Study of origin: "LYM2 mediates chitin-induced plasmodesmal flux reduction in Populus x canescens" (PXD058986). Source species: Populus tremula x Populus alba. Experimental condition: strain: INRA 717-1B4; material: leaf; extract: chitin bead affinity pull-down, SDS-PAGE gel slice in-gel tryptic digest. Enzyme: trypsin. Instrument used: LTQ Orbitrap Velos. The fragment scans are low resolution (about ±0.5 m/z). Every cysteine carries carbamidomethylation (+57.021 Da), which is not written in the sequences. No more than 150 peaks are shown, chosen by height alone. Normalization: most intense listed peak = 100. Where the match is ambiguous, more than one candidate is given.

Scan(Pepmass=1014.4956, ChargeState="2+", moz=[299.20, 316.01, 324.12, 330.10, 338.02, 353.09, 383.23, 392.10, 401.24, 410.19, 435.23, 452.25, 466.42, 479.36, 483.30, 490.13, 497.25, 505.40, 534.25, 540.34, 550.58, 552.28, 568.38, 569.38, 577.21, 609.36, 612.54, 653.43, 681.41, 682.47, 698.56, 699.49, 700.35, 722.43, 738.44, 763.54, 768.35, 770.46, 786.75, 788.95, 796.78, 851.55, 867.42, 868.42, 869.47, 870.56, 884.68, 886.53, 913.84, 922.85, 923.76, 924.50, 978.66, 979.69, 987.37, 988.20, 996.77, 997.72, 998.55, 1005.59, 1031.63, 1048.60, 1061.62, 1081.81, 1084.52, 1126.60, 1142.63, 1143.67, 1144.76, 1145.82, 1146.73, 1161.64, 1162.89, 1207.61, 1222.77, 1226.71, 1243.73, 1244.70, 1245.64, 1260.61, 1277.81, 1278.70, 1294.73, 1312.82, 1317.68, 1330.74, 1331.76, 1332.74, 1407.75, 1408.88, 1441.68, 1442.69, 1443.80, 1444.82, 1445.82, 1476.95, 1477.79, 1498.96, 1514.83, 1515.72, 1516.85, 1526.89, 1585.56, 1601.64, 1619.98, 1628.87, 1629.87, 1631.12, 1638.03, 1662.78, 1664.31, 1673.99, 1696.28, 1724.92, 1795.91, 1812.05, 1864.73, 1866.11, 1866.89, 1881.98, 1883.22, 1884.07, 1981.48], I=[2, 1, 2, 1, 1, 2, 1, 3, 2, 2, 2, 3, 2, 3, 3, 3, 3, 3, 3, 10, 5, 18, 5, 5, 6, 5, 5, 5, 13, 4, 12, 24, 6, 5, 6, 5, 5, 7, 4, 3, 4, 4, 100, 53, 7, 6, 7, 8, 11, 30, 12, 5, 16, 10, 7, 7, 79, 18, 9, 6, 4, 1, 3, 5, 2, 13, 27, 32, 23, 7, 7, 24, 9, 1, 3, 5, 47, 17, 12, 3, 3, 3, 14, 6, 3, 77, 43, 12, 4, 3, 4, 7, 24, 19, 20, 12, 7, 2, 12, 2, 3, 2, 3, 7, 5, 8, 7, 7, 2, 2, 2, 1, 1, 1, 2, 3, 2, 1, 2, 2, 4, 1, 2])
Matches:
  LASQNALSTQFPAFCSSAK [very high]
Modifications: only the fixed ones | Theoretical neutral mass: 2026.9782 Da | Error: -0.8 ppm | Intensity explained: 65% | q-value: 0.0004 | Observed mass: 2026.977 Da | Residues the ladder does not order: L1-A2, S3-Q4, Q10-F11, C15-A18
Marked peaks: b5-NH3 = 497.25 | y5-H2O = 534.25 | y5 = 552.28 | b6-NH3 = 568.38 | b7-NH3 or y6-H2O = 681.41 | b7 = 698.56 | y6 = 699.49 | y6 isotope = 700.35 | y13(2+) = 722.43 | b8-NH3 = 768.35 | y7 = 770.46 | y8 = 867.42 | y8 isotope = 868.42 | b9 = 886.53 | y17-H2O(2+) = 913.84 | y17(2+) = 922.85 | b10-H2O = 996.77 | b10-H2O isotope = 997.72 | prec-H2O(2+) = 1005.59 | y10 = 1142.63 | b11-H2O = 1143.67 | b11 = 1161.64 | y11-NH3 = 1226.71 | y11 = 1243.73 | y11 isotope = 1244.70 | y12 = 1330.74 | y12 isotope = 1331.76 | y13 = 1443.80 | y13 isotope = 1444.82 | b14 = 1476.95 | b14 isotope = 1477.79 | y14 = 1514.83 | y14 isotope = 1515.72 | b15-NH3 = 1619.98 | y15 = 1628.87 | y15 isotope = 1629.87 | b18 = 1881.98